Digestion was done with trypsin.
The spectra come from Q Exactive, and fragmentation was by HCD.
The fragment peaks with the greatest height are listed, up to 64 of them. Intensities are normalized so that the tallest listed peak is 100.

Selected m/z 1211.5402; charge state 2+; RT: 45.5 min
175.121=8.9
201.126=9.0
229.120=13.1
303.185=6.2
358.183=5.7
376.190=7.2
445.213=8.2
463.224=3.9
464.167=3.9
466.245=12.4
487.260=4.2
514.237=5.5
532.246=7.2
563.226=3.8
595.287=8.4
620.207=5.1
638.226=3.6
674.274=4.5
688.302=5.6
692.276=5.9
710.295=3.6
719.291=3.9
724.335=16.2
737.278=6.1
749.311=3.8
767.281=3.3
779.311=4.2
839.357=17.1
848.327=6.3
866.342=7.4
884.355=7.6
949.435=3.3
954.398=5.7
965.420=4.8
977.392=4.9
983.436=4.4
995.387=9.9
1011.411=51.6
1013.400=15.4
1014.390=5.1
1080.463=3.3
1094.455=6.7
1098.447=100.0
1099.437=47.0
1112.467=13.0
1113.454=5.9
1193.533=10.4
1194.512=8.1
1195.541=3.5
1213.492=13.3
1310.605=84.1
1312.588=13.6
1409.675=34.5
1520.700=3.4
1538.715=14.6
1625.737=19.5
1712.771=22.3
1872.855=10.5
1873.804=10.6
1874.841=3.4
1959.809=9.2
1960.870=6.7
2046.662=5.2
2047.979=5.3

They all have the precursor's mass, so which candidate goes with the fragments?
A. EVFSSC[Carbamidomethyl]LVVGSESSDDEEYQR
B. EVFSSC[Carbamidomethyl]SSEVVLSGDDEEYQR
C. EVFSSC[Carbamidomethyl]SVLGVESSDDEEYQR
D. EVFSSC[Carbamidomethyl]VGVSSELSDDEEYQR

B
Matched fragment ions of the b and y series: 12 for A, 20 for B, 13 for C and 13 for D.

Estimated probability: 99%
Peak labels:
175.121  y1
201.126  a2
229.120  b2
303.185  y2
358.183  b3-H2O
376.190  b3
445.213  b4-H2O
463.224  b4
466.245  y3
532.246  b5-H2O
595.287  y4
692.276  b6-H2O
710.295  b6
724.335  y5
779.311  b7-H2O
839.357  y6
866.342  b8-H2O
884.355  b8
954.398  y7
995.387  b9-H2O
1011.411  y8
1013.400  b9
1094.455  b10-H2O
1098.447  y9
1112.467  b10
1193.533  b11-H2O
1194.512  y10-NH3
1310.605  y11
1409.675  y12
1520.700  y13-H2O
1538.715  y13
1625.737  y14
1712.771  y15